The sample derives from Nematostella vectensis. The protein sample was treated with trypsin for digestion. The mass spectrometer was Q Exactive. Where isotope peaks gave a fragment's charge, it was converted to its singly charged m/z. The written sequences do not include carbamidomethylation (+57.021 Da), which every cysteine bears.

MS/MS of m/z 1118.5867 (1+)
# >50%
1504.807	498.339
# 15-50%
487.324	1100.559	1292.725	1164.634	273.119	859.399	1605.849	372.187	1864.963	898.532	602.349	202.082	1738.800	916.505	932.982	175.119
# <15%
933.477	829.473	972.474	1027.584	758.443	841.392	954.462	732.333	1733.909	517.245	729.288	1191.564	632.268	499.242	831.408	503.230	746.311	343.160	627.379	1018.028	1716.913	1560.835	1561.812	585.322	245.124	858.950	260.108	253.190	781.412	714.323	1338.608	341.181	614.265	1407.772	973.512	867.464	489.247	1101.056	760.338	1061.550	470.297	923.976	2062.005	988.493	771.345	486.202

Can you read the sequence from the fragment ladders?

A neutral mass of 1117.579 Da follows from the precursor at m/z 1118.5867 with charge 1+.

y-ion series, C-terminus onward, starting at 19.018 (water plus a proton):
y? 487.324: +468.306 = an unassigned stretch
y? 602.349: +115.025 = D
y? 758.443: +156.094 = perhaps R, or G + V (order unknown)
y? 829.473: +71.030 = A
y? 916.505: +87.032 = S
Gap between the last y ion and the whole peptide (MH+): 202.08 = perhaps A + M, or T + T (order unknown)

From the N-terminus, the b series, with one proton (1.007) as its origin:
b? 517.245: +516.238 = an unassigned stretch
b? 632.268: +115.023 = D
b? 746.311: +114.043 = N
b? 859.399: +113.088 = L/I
b? 972.474: +113.075 = L/I
Subtracting water and the last b ion from MH+: 128.10 = K

What the steps support is <gap 202.08>SA<gap 156.094>DNLLK; they leave the rest open. L stands for leucine or isoleucine, which have the same mass.

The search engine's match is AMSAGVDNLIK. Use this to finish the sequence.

202.08: AM, 202.078 by calculation
156.094: GV, 156.090 by calculation
The whole peptide comes to 1117.580 Da, against 1117.579 measured.

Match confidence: almost certain
Ion assignments: {"y4": 487.324, "y5 +D": 602.349, "y7 +GV": 758.443, "y8 +A": 829.473, "y9 +S": 916.505, "b6": 517.245, "b7 +D": 632.268, "b8 +N": 746.311, "b9 +L": 859.399, "b10 +I": 972.474, "y5-NH3": 585.322, "b7-H2O": 614.265, "b8-NH3": 729.288, "b9-H2O": 841.392, "b10-H2O": 954.462, "a6": 489.247, "precursor-H2O": 1100.559, "DNL internal": 343.160}